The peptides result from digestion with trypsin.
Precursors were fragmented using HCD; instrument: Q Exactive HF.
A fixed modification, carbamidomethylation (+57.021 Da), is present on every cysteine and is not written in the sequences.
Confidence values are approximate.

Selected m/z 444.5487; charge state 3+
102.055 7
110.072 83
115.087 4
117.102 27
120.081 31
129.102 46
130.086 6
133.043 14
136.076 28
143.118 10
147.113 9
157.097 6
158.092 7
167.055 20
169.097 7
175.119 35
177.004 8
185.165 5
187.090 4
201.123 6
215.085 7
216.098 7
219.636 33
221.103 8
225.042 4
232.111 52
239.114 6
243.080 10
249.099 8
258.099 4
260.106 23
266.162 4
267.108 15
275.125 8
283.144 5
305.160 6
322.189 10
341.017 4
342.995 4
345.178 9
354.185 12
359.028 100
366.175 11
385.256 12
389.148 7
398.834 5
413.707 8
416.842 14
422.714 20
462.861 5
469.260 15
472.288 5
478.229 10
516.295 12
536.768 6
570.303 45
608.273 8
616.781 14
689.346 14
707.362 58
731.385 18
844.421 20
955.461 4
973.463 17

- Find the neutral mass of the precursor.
  Take the m/z, subtract 1.00728, multiply what remains by 3, and you get 1330.624 Da.

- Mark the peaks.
  y1 +R (175.119) | y2 +F (322.189) | y3 +F (469.260) | y4 +T (570.303) | y5 +H (707.362) | y5²⁺ (354.185) | y6 +H (844.421) | y6²⁺ (422.714) | y7 +E (973.463) | y8²⁺ +V (536.768) | y9²⁺ +C (616.781) | b2 +VC (260.106) | y1-NH3 (158.092) | y2-NH3 (305.160) | y5-H2O (689.346) | y5-H2O²⁺ (345.178) | y6-H2O²⁺ (413.707) | y7-H2O (955.461) | y7-H2O²⁺ (478.229) | y9-NH3²⁺ (608.273) | a2 (232.111) | int. HT-H2O (221.103) | int. HT (239.114) | int. EH-H2O (249.099) | int. EH (267.108) | int. HH (275.125) | int. VEH (366.175) | int. CVE (389.148) | imm E (102.055) | imm H (110.072) | imm F (120.081) | imm C(cam) (133.043)

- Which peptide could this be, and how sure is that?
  {"VCVEHHTFFR": "secure, 99%"}

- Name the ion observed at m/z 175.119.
  m/z 175.119 is identified as y1, representing the last residue (R), charge 1+.